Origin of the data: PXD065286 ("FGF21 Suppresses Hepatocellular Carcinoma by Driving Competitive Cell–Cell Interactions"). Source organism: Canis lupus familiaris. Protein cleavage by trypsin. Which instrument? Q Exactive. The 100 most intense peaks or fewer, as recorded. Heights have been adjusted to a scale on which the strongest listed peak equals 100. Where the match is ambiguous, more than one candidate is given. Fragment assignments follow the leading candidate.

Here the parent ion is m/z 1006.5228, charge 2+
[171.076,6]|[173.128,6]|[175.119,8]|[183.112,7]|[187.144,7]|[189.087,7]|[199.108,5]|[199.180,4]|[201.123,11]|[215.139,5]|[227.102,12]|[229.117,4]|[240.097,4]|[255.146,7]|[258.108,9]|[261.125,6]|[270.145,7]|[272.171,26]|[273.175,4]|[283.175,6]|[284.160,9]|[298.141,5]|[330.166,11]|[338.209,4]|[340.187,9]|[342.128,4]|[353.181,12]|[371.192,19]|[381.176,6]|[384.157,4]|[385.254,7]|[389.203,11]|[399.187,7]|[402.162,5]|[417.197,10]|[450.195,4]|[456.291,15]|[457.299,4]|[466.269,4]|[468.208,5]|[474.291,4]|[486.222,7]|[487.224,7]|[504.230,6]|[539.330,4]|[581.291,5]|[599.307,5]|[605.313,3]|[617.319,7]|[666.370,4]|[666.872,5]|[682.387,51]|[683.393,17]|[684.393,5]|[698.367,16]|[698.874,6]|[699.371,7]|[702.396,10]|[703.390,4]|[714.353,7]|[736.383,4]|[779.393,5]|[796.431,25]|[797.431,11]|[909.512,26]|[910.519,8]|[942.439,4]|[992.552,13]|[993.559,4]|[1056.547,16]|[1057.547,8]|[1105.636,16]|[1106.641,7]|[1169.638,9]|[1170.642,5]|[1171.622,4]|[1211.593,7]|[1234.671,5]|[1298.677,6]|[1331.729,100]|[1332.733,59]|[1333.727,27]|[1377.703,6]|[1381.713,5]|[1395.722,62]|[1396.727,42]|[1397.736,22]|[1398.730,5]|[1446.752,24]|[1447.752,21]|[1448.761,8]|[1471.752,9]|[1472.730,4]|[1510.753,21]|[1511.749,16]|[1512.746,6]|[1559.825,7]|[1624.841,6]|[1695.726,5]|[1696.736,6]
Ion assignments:
int ST-H2O 171.076
a_2+ 173.128
y_1+ 175.119
b_2-H2O+ 183.112
int TL-CO 187.144
int ST 189.087
int PE-CO 199.108
b_2+ 201.123
int TL 215.139
int PE 227.102
int LD 229.117
y_2-NH3+ 255.146
int LM(ox) 261.125
b_3-H2O+ 270.145
y_2+ 272.171
y_2+ M+1 273.175
int PEA 298.141
int TLD 330.166
int PEL 340.187
int DPE 342.128
b_4-H2O+ 371.192
y_3+ 385.254
b_4+ 389.203
int STLD 417.197
y_4+ 456.291
int PELM(ox) 487.224
b_6-H2O+ 599.307
b_6+ 617.319
y_12-CH4SO++ 666.370
y_12-CH4SO++ M+1 666.872
y_6+ 682.387
y_6+ M+1 683.393
y_6+ M+2 684.393
y_12++ 698.367
y_12++ M+1 698.874
y_12++ M+2 699.371
y_7+ 796.431
y_7+ M+1 797.431
y_8+ 909.512
y_8+ M+1 910.519
y_9-CH4SO+ 992.552
y_9-CH4SO+ M+1 993.559
y_9+ 1056.547
y_9+ M+1 1057.547
y_10-CH4SO+ 1105.636
y_10-CH4SO+ M+1 1106.641
y_10+ 1169.638
y_10+ M+1 1170.642
y_11-CH4SO+ 1234.671
y_11+ 1298.677
y_12-CH4SO+ 1331.729
y_12-CH4SO+ M+1 1332.733
y_12-CH4SO+ M+2 1333.727
y_12-H2O+ 1377.703
y_12+ 1395.722
y_12+ M+1 1396.727
y_12+ M+2 1397.736
y_12+ M+3 1398.730
y_13-CH4SO+ 1446.752
y_13-CH4SO+ M+1 1447.752
y_13-CH4SO+ M+2 1448.761
y_13+ 1510.753
y_13+ M+1 1511.749
y_13+ M+2 1512.746
Rank 1: LSSTLDPELM(ox)LNPEALPR
Chance of being right: 0.99
Next best: nothing close
Formula: C87H146N22O30S
Calculated monoisotopic mass: 2011.0296 Da
Precursor mass error: +0.7 ppm
Share of listed intensity explained: 82%
Bonds covered: 14 of 17
Protein match: Golgin A3 (GOLGA3, A0A8C0PBI3)
Organism: Canis lupus
Precursor neutral mass: 2011.031 Da
Order not fixed by the main ion series: L1-S2, S3-T4, P13-E14